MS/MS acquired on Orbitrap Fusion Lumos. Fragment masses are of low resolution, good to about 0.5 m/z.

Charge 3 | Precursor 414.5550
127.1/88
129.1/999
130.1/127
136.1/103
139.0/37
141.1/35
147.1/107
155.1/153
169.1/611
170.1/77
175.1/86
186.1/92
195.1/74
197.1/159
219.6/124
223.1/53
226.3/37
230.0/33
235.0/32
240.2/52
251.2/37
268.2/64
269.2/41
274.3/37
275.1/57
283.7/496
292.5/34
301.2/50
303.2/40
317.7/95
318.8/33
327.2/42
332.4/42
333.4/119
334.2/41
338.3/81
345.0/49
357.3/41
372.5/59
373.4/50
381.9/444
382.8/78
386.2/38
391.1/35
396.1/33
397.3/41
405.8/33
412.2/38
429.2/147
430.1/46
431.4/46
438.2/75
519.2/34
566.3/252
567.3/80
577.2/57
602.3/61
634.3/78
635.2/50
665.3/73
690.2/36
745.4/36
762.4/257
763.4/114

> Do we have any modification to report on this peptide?
Yes, it carries phosphorylation on S9.

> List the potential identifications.
1. GKPVPVHGS[Phospho]RK 99%

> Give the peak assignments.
{"147.1": "y1 +K", "303.2": "y2 +R", "186.1": "b2 +GK", "129.1": "y1-18", "429.2": "y4-98", "566.3": "y5-98", "283.7": "y5-98^2", "762.4": "y7-98", "169.1": "b2-17", "381.9": "parent-98^3", "430.1": "y4-98 iso1", "567.3": "y5-98 iso1"}